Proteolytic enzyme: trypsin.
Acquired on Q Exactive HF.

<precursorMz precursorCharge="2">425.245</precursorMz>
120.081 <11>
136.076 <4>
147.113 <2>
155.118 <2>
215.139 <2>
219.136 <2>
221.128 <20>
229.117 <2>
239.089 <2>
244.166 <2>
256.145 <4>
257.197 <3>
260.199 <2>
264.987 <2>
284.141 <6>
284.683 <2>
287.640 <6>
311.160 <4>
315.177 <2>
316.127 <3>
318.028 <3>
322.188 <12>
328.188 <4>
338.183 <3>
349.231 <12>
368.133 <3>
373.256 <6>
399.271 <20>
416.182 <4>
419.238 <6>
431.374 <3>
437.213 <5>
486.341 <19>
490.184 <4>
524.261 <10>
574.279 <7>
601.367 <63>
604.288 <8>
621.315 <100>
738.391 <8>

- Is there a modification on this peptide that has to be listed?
  None to report.

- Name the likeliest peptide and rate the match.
  TFDLVVR
Probability: 95%

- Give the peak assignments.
  120.081  immonium F
221.128  a2
328.188  int DLV
373.256  y3
486.341  y4
601.367  y5

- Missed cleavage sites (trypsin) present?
  No site was missed.

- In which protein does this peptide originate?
  FACT complex subunit SSRP1 (CHLRE_01g029450v5, A0A2K3E6M5), residues 411 to 417.